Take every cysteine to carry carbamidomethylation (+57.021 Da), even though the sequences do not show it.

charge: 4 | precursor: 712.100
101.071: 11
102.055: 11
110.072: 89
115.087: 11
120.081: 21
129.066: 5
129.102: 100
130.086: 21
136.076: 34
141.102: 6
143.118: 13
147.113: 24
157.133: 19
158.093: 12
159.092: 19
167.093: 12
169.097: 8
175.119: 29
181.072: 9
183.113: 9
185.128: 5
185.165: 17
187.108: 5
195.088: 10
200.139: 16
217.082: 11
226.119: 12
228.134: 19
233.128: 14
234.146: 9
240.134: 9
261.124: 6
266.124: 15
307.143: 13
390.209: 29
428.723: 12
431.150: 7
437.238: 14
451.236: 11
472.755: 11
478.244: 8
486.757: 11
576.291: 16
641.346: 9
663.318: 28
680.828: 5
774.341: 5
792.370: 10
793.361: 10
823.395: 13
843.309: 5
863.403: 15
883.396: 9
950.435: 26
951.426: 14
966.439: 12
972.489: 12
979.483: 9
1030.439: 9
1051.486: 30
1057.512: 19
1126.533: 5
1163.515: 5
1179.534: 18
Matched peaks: imm. H = 110.07, imm. Y = 136.08, y10 = 1051.49, y1 = 175.12, y4 = 390.21, y6 = 663.32, y9 = 950.44, imm. W = 159.09, int LA-CO = 157.13, y11 = 1179.53, y5 = 576.29, y8 = 863.40, int HQ = 266.12, int PY-CO = 233.13, b2-NH3 = 226.12, b8 = 972.49, y1-NH3 = 158.09, int GH-CO = 167.09, b8^2 = 486.76, imm. Q = 101.07, int SE = 217.08, b7^2 = 451.24, imm. E = 102.06, int GH = 195.09, y7 = 792.37, b5 = 641.35, int VS-H2O = 169.10, b8-NH3^2 = 478.24, int PY = 261.12, int LA = 185.13, y7-H2O = 774.34, int VS = 187.11, int AG = 129.07, b21-NH3^2 = 1126.53
Interpretation: KNNRQPYAVSELAGHQTSAESWGTGR with an M+1 precursor (probable)
Modified residues: none
Formula: C120H186N40O41
Share of listed intensity explained: 55%
Cleavages seen: 12 of 25
Measured neutral mass: 2844.371 Da (M+1 peak)
Order not fixed by the main ion series: K1-Q5, P6-Y7, V9-H15, G23-G25

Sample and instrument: The material is from Homo sapiens. Conditions of this sample: strain: HUVEC (primary human umbilical vein endothelial cells); material: endothelial cells; treatment: interleukin 1-beta; extract: cytoplasmic fraction; method: Q Exactive, data-dependent acquisition, label-free. The digesting enzyme was trypsin. Fragmentation was carried out by HCD.